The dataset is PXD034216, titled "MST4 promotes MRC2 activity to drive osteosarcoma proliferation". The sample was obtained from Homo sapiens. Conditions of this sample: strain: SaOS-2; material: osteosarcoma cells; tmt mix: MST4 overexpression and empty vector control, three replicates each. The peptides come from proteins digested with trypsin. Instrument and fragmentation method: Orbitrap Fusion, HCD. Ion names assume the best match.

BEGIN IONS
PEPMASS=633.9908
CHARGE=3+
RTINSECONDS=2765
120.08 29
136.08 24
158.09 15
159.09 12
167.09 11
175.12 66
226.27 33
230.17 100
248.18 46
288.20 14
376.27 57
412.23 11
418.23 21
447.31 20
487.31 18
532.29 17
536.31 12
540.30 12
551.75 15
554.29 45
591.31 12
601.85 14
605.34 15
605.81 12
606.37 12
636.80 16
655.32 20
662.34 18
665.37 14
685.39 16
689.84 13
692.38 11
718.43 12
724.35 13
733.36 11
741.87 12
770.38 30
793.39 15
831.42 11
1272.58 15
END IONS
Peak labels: y(1) (175.12), y(5) (591.31), y(6) (662.34), y(7) (793.39), y(9)^2 (551.75), y(11) (1272.58), y(11)^2 (636.80), y(13)^2 (741.87), y(14)^2 (770.38), b(2) (418.23), b(5) (685.39), b(8)^2 (554.29), b(10)^2 (655.32), y(1)-NH3 (158.09), b(11)-H2O^2 (689.84), b(12)-H2O^2 (733.36), whole tag (230.17)
Rank 1: (tmt)-MGPLGLDH(cam)MASSIER
Match probability: 75%
Other candidates: anything else 25%